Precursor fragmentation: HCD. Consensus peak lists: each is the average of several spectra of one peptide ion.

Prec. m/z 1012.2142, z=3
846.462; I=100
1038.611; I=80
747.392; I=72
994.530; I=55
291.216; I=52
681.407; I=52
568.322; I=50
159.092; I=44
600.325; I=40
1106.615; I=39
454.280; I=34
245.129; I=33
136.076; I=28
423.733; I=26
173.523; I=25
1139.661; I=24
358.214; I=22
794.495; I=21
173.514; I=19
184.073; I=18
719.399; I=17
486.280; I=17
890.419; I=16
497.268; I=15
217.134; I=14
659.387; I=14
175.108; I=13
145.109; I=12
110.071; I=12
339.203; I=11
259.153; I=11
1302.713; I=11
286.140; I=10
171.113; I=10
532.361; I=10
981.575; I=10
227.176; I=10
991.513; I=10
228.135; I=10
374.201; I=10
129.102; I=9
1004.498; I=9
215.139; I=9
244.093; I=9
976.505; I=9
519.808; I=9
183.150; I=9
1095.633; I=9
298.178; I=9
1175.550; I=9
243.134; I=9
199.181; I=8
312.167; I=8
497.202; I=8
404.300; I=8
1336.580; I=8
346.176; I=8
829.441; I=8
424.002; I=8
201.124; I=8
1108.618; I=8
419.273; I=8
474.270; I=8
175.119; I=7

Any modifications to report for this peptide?
Yes, namely an iTRAQ 4-plex tag on the N-terminus and an iTRAQ 4-plex tag on K23.

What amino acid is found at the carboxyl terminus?
Lysine [K].

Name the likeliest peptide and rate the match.
(+144.10)-NINNFVFLLGLDNNYTPFILNYK(+144.10) [almost certain, 99%]

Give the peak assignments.
  136.08 imm Y
  145.11 whole tag
  171.11 internal LG
  199.18 internal LL-CO
  217.13 internal PF-CO
  227.18 internal LL
  228.14 internal IN
  245.13 internal PF
  259.15 b1
  286.14 internal GLD
  291.22 y1
  346.18 internal TPF
  358.21 internal PFI
  454.28 y2
  486.28 b3
  519.81 y7++
  568.32 y3
  600.33 b4
  681.41 y4
  719.40 a5
  747.39 b5
  794.50 y5
  829.44 b6-NH3
  846.46 b6
  976.51 b7-NH3
  1038.61 y7
  1106.62 b8
  1139.66 y8
  1302.71 y9

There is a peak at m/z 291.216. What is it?
Peak at m/z 291.216, assigned y1: the last residue (K), charge 1+.

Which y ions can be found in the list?
y1, y2, y3, y4, y5, y7, y8 and y9.